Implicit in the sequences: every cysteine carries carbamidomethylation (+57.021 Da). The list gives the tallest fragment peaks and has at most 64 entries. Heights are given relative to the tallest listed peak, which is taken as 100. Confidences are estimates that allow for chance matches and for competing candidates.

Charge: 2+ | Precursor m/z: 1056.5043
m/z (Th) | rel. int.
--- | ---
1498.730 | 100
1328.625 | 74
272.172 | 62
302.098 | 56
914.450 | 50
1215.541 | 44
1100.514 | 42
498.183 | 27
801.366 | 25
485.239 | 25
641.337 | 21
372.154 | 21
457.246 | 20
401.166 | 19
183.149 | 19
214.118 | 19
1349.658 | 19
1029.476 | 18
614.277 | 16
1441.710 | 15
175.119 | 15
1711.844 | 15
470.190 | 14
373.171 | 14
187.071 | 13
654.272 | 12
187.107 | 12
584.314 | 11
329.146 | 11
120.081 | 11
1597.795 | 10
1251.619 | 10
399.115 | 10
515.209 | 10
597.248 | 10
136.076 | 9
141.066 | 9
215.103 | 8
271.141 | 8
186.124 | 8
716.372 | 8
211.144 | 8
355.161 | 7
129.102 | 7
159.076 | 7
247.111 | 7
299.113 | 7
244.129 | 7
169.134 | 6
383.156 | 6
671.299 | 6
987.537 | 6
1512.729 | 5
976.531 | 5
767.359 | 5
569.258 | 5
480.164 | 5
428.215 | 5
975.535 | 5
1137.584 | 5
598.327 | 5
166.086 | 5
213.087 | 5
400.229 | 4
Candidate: N[Deamidated]ADVNVGILDADICGPSQPR, high
Modifications: deamidation on N1
Formula: C87H142N26O33S
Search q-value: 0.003
Taxon: Spodoptera frugiperda
Observed mass: 2110.994 Da
Residues whose order the peaks leave open: N1-A2, P16-S17
Peaks accounted for: {"a2": 159.08, "y1": 175.12, "int. VN-CO": 186.12, "b2": 187.07, "int. DV-CO": 187.11, "int. VN": 214.12, "int. DV": 215.10, "int. NVG": 271.14, "y2": 272.17, "b3": 302.10, "int. DVN": 329.15, "a4": 373.17, "b4-H2O": 383.16, "y3": 400.23, "b4": 401.17, "int. DVNV": 428.22, "b5-NH3": 498.18, "b5": 515.21, "y5": 584.31, "b6-NH3": 597.25, "b6": 614.28, "y6": 641.34, "b7-NH3": 654.27, "b7": 671.30, "b8-NH3": 767.36, "y7": 801.37, "y8": 914.45, "y9": 1029.48, "y10": 1100.51, "y11": 1215.54, "y12": 1328.63, "y13": 1441.71, "y14": 1498.73, "y15": 1597.80, "y16": 1711.84}

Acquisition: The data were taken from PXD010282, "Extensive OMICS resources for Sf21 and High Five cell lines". The study covers Spodoptera frugiperda and Trichoplusia ni. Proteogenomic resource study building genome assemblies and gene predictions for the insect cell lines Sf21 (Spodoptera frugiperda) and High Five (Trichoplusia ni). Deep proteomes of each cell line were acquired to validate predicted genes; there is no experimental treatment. The sample: strain: Sf21; material: cells; extract: tryptic peptides, high pH reversed-phase prefractionated; method: MaxQuant Andromeda peak list, HCD FTMS. The enzyme used for digestion was trypsin. The peak lists were processed by MaxQuant, which moves fragments of known charge to their 1+ m/z.